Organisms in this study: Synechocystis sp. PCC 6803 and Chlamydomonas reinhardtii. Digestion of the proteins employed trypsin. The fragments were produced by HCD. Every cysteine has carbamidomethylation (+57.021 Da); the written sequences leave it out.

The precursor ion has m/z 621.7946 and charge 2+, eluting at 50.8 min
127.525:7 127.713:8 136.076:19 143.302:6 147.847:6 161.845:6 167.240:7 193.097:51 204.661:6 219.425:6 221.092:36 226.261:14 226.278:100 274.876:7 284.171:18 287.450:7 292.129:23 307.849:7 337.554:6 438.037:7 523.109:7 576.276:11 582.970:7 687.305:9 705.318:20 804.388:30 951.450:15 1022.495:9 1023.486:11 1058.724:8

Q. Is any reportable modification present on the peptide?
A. No, none to report.

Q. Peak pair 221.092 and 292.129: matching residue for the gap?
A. Delta = 71.037; match: alanine (A) (residue mass 71.037).

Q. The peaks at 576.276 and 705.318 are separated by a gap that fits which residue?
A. Here the gap is 129.042, a match for glutamate (E) with its residue mass of 129.043.

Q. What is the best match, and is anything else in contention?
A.
#1 GYAFVEYEHK - 99%

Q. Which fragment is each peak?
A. 136.08: immonium Y, 193.10: a2, 221.09: b2, 284.17: y2, 292.13: b3, 576.28: y4, 687.31: y5-H2O, 705.32: y5, 804.39: y6, 951.45: y7, 1022.50: y8